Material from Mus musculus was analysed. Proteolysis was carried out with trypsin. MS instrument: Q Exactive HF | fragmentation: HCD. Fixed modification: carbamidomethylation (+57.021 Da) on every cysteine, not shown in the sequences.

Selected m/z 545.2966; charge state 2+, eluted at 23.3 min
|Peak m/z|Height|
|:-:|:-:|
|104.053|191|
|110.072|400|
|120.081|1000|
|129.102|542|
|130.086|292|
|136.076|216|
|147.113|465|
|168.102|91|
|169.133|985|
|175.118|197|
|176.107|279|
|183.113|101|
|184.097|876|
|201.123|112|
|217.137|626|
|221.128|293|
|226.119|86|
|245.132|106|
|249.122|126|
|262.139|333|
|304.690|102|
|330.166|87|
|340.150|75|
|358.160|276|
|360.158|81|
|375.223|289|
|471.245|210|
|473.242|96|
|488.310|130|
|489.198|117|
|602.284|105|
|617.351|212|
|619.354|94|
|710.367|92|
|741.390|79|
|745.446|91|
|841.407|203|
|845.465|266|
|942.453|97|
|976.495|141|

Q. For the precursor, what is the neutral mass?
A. Applying (m/z − 1.00728) × 2 yields 1088.579 Da.

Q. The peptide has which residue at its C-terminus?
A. Residue: lysine (K).

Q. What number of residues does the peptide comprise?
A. Peptide length = 8 residues.

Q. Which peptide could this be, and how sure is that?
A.
  LMK(succ)EILDK, probability 0.99

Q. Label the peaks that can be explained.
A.
147.113,y_1 +K
262.139,y_2 +D
375.223,y_3 +L
488.310,y_4 +I
617.351,y_5 +E
845.465,y_6 +K(succ)
976.495,y_7 +M
245.132,b_2 +LM
473.242,b_3 +K(succ)
602.284,b_4 +E
129.102,y_1-18
130.086,y_1-17
217.137,a_2
471.245,internal K(succ)EI
489.198,internal MK(succ)E
104.053,immonium M

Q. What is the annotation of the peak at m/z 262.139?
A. At m/z 262.139 the ion is y_2, which denotes the last 2 residues (DK), charge 1+.